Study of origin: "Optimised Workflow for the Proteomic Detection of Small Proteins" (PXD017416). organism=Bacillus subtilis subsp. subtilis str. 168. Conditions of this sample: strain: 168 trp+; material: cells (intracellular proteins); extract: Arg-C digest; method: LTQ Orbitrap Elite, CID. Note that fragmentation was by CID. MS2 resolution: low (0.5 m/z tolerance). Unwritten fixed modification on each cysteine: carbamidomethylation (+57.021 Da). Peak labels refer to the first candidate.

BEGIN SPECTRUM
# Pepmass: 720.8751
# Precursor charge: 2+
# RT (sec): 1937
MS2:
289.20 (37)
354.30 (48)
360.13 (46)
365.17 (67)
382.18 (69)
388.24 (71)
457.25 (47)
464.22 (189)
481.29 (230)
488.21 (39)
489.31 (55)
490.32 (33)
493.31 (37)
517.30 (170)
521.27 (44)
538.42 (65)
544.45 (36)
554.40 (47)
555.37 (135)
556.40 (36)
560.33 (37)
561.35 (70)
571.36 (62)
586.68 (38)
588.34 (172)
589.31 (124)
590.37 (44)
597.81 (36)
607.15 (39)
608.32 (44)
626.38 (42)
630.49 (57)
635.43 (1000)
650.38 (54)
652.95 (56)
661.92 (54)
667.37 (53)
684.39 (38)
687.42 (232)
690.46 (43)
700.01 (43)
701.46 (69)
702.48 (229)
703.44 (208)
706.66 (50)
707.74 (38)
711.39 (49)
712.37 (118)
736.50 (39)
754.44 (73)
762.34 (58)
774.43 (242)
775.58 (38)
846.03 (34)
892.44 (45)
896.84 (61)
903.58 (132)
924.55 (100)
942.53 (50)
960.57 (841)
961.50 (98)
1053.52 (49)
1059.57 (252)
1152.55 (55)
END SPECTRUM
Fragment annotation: 289.20 y2; 354.30 a4; 365.17 b4-NH3; 382.18 b4; 388.24 y3; 464.22 b5-NH3; 481.29 b5; 517.30 y4; 521.27 b6-NH3; 538.42 b6; 630.49 y5; 635.43 y12(2+); 650.38 b7-NH3; 667.37 b7; 687.42 y6; 754.44 b8; 774.43 y7; 775.58 y7 isotope; 903.58 y8; 924.55 b10; 942.53 y9-H2O; 960.57 y9; 961.50 y9 isotope; 1053.52 b11; 1059.57 y10; 1152.55 b12
Possible peptides:
#1 GNPLVGESGLEVNR	99%
Monoisotopic mass: 1439.7369 Da | Matched intensity: 64% | Cleavages seen: 10 of 13 | Source protein: NADH dehydrogenase-like protein YjlD (yjlD, P80861) | Position in protein: 260-273 | Neutral mass: 1439.736 Da | Cleavage: one end was not made by the enzyme | Order not shown by the fragments: G1-N2, P3-L4, N13-R14